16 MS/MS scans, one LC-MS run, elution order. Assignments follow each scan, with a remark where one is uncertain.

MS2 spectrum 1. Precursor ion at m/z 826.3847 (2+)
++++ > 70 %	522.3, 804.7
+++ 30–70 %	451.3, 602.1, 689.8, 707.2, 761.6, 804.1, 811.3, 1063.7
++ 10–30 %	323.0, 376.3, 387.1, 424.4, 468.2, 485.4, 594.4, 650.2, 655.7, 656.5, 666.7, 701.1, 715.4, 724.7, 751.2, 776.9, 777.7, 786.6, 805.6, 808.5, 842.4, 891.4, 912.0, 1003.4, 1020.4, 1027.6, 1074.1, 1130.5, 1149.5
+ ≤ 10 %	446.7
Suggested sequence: EEDEEESPGQAK[TMTpro]
Estimated confidence: confident, 99%
Other candidates: none
Cleavages seen: 8 of 11 | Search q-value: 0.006
Peak assignments: y1 (451.3), y2 (522.3), y3 (650.2), y4 (707.2), y5-H2O (786.6), y5 (804.7), y5 iso1 (805.6), y6 (891.4), y7 (1020.4), b10 (1130.5), y8 (1149.5)

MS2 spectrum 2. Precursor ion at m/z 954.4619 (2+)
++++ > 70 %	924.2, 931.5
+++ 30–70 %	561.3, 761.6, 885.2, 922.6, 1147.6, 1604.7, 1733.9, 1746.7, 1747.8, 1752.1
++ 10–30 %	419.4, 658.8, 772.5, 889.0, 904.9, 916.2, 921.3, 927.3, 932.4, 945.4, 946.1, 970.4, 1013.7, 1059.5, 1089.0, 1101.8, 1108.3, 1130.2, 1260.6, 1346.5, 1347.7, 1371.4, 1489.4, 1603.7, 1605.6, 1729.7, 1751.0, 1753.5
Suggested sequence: [TMTpro]-NTQINNS[Formyl]WGQEER
Estimated confidence: likely, 75%
Other candidates: other (unlikely, 25%)
Peak assignments: b1 (419.4), y4 (561.3), b4 (761.6), p-H2O^2+ (945.4), y9 (1147.6), y10 (1260.6), b9 (1347.7), y12 (1489.4), b11 (1604.7), b11 iso1 (1605.6), b12 (1733.9)

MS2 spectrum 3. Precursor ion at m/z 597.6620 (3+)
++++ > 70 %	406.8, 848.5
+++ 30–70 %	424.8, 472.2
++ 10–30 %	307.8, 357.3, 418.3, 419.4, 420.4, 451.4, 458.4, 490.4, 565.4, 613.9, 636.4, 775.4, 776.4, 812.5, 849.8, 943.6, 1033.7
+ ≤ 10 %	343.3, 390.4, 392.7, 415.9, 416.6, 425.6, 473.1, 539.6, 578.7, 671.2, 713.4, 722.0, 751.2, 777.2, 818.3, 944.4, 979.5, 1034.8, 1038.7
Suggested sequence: [TMTpro]-N[Deamidated]HGVVMPDANK[TMTpro]
Estimated confidence: probable, 90%
Other candidates: none
Cleavages seen: 7 of 10 | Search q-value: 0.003
Peak assignments: b3^2+ (307.8), b4^2+ (357.3), b5^2+ (406.8), y5-H2O^2+ (415.9), y5^2+ (424.8), y1 (451.4), b6^2+ (472.2), y6^2+ (490.4), y2 (565.4), b9^2+ (613.9), y3 (636.4), b10^2+ (671.2), b4 (713.4), b5 (812.5), y5 (848.5), b6 (943.6), b6 iso1 (944.4), y6 (979.5)

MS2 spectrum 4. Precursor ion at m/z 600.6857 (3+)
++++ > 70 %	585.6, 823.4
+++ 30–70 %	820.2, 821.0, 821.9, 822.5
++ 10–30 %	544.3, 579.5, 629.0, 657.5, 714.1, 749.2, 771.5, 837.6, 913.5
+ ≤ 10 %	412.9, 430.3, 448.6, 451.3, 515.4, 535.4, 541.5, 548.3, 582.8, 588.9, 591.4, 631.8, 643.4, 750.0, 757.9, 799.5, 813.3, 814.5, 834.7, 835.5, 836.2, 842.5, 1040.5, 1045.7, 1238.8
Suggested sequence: unassigned

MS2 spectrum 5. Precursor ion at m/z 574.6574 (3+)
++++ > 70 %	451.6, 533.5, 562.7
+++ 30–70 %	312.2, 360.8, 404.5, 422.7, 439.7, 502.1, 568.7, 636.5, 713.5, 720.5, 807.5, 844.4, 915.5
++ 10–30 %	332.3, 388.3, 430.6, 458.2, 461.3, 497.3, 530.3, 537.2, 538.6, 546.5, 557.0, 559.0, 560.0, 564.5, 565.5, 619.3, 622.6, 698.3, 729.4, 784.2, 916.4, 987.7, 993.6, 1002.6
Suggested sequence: [TMTpro]-VEPVDASGTE[Dehydrated]K[TMTpro]
Estimated confidence: likely, 70%
Other candidates: [TMTpro]-VEPVDASGT[Dehydrated]EK[TMTpro] (unlikely, 20%)
Peak assignments under the best match: y3^2+ (332.3), y4^2+ (360.8), y5^2+ or b1 (404.5), b5^2+ (422.7), y6^2+ (439.7), y1 (451.6), b6^2+ (458.2), y7^2+ (497.3), b7^2+ (502.1), b8^2+ (530.3), b2 (533.5), y2 (562.7), p-H2O^3+ (568.7), b10^2+ (636.5), y4 (720.5), b4 (729.4), y5 (807.5), b5 (844.4), b6 (915.5), b6 iso1 (916.4), y7 (993.6), b7 (1002.6)

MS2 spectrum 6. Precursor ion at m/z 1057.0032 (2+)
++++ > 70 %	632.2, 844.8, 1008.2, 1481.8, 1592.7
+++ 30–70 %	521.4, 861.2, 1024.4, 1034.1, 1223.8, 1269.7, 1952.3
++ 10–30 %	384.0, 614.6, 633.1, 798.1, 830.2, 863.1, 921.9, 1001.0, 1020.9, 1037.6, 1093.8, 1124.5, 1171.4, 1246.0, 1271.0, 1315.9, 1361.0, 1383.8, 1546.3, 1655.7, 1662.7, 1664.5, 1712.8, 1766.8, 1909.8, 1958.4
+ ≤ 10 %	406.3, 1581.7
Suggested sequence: [TMTpro]-TDYNASVS[Formyl]VPDSSGPER
Estimated confidence: unlikely, 30%
Other candidates: [TMTpro]-TDYNAS[Formyl]VSVPDSSGPER (unlikely, 5%); other (likely, 65%)
Peak assignments under the best match: b1 (406.3), b2 (521.4), y6 (632.2), y6 iso1 (633.1), y8 (844.8), b7-H2O (1037.6), b9 (1269.7), y13 (1315.9), b11 (1481.8), y15 (1592.7), b13 (1655.7), b14 (1712.8)

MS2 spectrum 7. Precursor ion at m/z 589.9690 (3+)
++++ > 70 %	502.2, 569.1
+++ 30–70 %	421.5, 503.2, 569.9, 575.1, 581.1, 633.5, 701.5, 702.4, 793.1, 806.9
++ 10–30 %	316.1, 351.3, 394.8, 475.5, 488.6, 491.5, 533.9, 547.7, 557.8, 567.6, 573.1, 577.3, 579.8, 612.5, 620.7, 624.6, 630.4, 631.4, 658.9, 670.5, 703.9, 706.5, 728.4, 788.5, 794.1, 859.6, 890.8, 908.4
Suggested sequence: [TMTpro]-ADPLSADYQPETR as its M+1 isotope
Estimated confidence: confident, 99%
Other candidates: none
Cleavages seen: 5 of 12 | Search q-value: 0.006
Peak assignments: b6-H2O^2+ (421.5), y4 (502.2), y9^2+ (533.9), b8^2+ (569.1), y5 (630.4), b9^2+ (633.5), b4 (701.5), b5 (788.5), b6 (859.6), y7 (908.4)

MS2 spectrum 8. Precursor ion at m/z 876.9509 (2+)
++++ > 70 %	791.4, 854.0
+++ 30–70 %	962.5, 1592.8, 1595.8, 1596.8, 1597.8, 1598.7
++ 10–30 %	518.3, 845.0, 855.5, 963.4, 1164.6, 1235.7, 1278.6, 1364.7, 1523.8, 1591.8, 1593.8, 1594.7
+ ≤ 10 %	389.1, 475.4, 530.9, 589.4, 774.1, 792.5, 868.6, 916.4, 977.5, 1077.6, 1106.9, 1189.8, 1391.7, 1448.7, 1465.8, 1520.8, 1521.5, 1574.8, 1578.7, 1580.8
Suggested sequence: [TMTpro]-GLNSDSVT[Formyl]EETLR
Estimated confidence: probable, 85%
Other candidates: [TMTpro]-GLNSDS[Formyl]VTEETLR (unlikely, 5%)
Cleavages seen: 10 of 12 | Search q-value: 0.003
Peak assignments under the best match: b2 (475.4), y4 (518.3), b3 (589.4), b5 (791.4), b5 iso1 (792.5), y8 (962.5), y8 iso1 (963.4), b7 (977.5), y9 (1077.6), y10 (1164.6), b9 (1235.7), y11 (1278.6), b10 (1364.7), y12 (1391.7), b11-NH3 (1448.7), b11 (1465.8), b12 (1578.7)

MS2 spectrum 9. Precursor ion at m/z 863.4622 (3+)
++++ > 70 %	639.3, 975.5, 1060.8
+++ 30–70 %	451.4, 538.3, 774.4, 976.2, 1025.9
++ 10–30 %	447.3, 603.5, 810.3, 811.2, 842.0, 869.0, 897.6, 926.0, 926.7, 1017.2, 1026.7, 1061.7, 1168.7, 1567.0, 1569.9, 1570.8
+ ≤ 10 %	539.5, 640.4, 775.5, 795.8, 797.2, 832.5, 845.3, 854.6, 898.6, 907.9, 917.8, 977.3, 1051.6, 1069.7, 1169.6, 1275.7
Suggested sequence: [TMTpro]-AAPTEPPEAPEAT[Formyl]AAGGVTSK[TMTpro]
Estimated confidence: unlikely, 35%
Other candidates: other (likely, 65%)
Peak assignments: b2 (447.3), y1 (451.4), y2 (538.3), y3 (639.3), y3 iso1 (640.4), b5 (774.4), b5 iso1 (775.5), b15^2+ (869.0), b16^2+ (897.6), y16^2+ (907.9), b17^2+ (926.0), b18^2+ (975.5), b19-H2O^2+ (1017.2), b19^2+ (1025.9), b20-H2O^2+ (1060.8), b20^2+ (1069.7), b9 (1168.7), b9 iso1 (1169.6)

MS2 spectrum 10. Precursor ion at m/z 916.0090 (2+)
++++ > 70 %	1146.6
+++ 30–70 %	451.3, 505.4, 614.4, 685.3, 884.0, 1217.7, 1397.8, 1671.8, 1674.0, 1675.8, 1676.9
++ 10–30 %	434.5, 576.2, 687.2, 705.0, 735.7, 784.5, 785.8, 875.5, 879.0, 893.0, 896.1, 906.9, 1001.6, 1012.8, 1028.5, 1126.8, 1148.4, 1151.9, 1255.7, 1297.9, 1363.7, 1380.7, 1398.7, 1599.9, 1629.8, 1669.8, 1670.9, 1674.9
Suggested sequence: [TMTpro]-EAAENS[Formyl]LVAYK[TMTpro]
Estimated confidence: likely, 80%
Other candidates: other (unlikely, 20%)
Peak assignments: y1 (451.3), b2 (505.4), y2 (614.4), y3 (685.3), b4-H2O (687.2), y4 (784.5), p-H2O^2+ (906.9), y6 (1012.8), y7 (1126.8), b8 (1146.6), b9 (1217.7), y8 (1255.7), b10-NH3 (1363.7), b10 (1380.7), y10 (1397.8), y10 iso1 (1398.7)

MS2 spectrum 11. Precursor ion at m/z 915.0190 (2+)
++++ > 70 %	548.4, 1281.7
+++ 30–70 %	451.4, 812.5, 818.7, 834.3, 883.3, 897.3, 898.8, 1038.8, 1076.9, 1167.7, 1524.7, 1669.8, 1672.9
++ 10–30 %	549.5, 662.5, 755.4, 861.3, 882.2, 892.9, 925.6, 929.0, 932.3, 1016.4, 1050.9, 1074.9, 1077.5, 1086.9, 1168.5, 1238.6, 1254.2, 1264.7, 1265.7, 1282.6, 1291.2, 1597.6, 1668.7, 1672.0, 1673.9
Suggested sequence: [TMTpro]-SYEAGILENPK[TMTpro]
Estimated confidence: confident, 99%
Other candidates: none
Cleavages seen: 7 of 10 | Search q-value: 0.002
Peak assignments: y1 (451.4), y2 (548.4), y2 iso1 (549.5), y3 (662.5), b4 (755.4), b5 (812.5), b6 (925.6), b7 (1038.8), y7 (1074.9), b8 (1167.7), b9-NH3 (1264.7), b9 (1281.7), b9 iso1 (1282.6)

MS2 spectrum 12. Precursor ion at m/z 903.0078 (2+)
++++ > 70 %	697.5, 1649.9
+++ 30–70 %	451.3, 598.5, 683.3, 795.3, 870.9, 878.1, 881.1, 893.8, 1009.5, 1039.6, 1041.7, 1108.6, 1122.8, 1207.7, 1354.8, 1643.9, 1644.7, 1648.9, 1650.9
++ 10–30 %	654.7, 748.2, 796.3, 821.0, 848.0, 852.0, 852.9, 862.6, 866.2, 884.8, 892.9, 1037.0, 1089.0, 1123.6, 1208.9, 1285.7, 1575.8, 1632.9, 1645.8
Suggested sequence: [TMTpro]-TNYPDNVVFK[TMTpro]
Estimated confidence: confident, 99%
Other candidates: none
Cleavages seen: 6 of 9 | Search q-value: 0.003
Peak assignments: y1 (451.3), y2 (598.5), b3 (683.3), y3 (697.5), p-H2O^2+ (893.8), b6 (1009.5), b7 (1108.6), y7 (1122.8), y7 iso1 (1123.6), b8 (1207.7), y8 (1285.7), b9 (1354.8)

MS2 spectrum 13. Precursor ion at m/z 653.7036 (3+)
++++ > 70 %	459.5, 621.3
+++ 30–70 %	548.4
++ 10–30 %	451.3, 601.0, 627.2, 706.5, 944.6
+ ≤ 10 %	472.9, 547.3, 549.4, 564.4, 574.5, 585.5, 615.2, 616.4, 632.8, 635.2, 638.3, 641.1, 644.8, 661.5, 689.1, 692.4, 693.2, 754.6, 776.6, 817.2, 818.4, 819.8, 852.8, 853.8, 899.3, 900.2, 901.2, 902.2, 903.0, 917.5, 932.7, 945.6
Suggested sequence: [TMTpro]-RIPYT[Phospho]PGEIPK[TMTpro]
Estimated confidence: confident, 99%
Other candidates: none
Cleavages seen: 5 of 10
Peak assignments: y1 (451.3), b5-H3PO4^2+ (459.5), y6^2+ (472.9), y2 (548.4), y2 iso1 (549.4), b2 (574.5), b8-H3PO4^2+ (601.0), p-H3PO4^3+ (621.3), y3 (661.5), b9^2+ (706.5), b5-H3PO4 (917.5), y6 (944.6), y6 iso1 (945.6)

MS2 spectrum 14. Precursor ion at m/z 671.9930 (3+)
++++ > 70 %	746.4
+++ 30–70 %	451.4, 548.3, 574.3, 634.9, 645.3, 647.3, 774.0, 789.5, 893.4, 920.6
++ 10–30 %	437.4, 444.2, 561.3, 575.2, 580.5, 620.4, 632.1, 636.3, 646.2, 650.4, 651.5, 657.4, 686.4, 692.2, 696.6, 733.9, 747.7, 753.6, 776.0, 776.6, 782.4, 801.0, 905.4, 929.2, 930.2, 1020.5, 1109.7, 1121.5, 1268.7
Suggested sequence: [TMTpro]-QDVVFTDEMAHFDR
Estimated confidence: confident, 99%
Other candidates: none
Cleavages seen: 10 of 13 | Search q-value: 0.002
Peak assignments: y7-H2O^2+ (444.2), b2 (548.3), y9^2+ (561.3), y4 (574.3), y4 iso1 (575.2), y10^2+ (634.9), y5 (645.3), y5 iso1 (646.2), b3 (647.3), y12^2+ (733.9), b4 (746.4), y13-H2O^2+ (782.4), b11^2+ (789.5), b5 (893.4), y7 (905.4), b13^2+ (920.6), y8 (1020.5), b7 (1109.7), y9 (1121.5)

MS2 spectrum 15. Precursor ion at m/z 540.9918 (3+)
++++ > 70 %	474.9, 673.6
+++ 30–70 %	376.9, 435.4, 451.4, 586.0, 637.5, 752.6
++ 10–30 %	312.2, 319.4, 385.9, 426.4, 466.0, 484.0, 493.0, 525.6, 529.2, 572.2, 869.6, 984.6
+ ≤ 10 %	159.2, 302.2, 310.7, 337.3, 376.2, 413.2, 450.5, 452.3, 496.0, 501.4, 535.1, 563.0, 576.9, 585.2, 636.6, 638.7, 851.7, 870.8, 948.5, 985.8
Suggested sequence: [TMTpro]-PVATPVDWK[TMTpro]
Estimated confidence: confident, 99%
Other candidates: none
Cleavages seen: 7 of 8 | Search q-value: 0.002
Peak assignments: imm W (159.2), y2^2+ (319.4), b4^2+ (337.3), b5-H2O^2+ or y3^2+ (376.9), b5^2+ (385.9), y4^2+ or b6-H2O^2+ (426.4), b6^2+ (435.4), y1 (451.4), y1 iso1 (452.3), y5-H2O^2+ (466.0), y5^2+ (474.9), b7-H2O^2+ (484.0), b7^2+ (493.0), b2 (501.4), y6^2+ (525.6), p-H2O^3+ (535.1), b8-H2O^2+ (576.9), b8^2+ (586.0), y2 (637.5), b4 (673.6), y3 (752.6), b6 (869.6), b6 iso1 (870.8), y5 (948.5), b7 (984.6), b7 iso1 (985.8)

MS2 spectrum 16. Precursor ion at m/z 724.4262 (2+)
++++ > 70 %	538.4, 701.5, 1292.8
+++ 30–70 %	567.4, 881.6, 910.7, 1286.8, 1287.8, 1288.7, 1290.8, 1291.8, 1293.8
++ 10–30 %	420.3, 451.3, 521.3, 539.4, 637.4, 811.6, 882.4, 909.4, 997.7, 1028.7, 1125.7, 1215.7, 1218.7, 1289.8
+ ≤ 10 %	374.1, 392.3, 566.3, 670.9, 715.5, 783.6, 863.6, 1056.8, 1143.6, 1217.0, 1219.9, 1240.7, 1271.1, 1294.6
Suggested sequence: [TMTpro]-S[Formyl]FPFVSK[TMTpro]
Estimated confidence: probable, 85%
Other candidates: other (unlikely, 15%)
Cleavages seen: 5 of 6 | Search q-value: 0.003
Peak assignments: a1 (392.3), b1 (420.3), y1 (451.3), y2-NH3 (521.3), y2 (538.4), b2 (567.4), y3 (637.4), p-H2O^2+ (715.5), a4 (783.6), b4 (811.6), y5-H2O (863.6), y5 (881.6), y5 iso1 (882.4), b5 (910.7), b6 (997.7), y6 (1028.7)

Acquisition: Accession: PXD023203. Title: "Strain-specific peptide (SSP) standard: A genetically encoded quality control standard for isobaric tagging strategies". The sample was sourced from Mus musculus. Conditions of this sample: material: liver; mixed channels: liver from 8 mouse strains (129S1/SvImJ, A/J, C57BL/6J, CAST/EiJ, NOD/ShiLtJ, NZO/HlLtJ, PWK/PhJ, WSB/EiJ). The digesting enzyme was trypsin. Instrument: Orbitrap Eclipse; fragmentation: CID. Expect fragment mass errors of up to 0.5 m/z.